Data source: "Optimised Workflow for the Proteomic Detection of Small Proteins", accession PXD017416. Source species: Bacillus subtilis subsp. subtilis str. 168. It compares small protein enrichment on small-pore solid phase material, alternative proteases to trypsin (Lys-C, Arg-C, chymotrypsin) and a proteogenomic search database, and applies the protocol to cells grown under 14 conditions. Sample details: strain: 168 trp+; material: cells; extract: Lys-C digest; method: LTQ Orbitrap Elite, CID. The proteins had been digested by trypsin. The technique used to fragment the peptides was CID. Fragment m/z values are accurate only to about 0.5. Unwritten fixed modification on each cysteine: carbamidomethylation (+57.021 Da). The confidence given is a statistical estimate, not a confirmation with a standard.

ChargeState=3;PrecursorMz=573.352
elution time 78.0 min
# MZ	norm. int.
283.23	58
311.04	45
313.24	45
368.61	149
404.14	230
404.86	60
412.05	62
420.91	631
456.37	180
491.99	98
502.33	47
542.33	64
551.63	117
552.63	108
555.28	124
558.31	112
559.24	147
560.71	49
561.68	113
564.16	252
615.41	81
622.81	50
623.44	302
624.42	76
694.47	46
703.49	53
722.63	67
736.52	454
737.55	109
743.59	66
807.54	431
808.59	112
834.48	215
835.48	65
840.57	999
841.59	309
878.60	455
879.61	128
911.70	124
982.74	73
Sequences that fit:
1. (+43.01)-LRPGVGLAAPQINIKK [0.85]
PTMs: carbamylation on the N-terminus
Formula: C77H136N24O20
Calculated mass: 1717.0363 Da
Bonds covered: 9 of 15
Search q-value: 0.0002
Source protein: Peptide deformylase 2 (defB, Q45495)
Residues: 55-70
Precursor neutral mass: 1717.034 Da
Matched peaks:
y(7)	840.57
y(7)++	420.91
b(9)	878.60
b(7)	736.52
b(8)	807.54
y(7) isotope	841.59
b(6)	623.44
b(8)++	404.14
y(8)++	456.37
b(9) isotope	879.61
y(8)	911.70
b(8) isotope	808.59
b(7) isotope	737.55
y(9)++	491.99
y(5)	615.41
b(6) isotope	624.42
y(9)	982.74
b(14)++	722.63
y(6)	743.59
y(14)++	703.49
y(4)	502.33
y(14)-H2O++	694.47
b(2)	313.24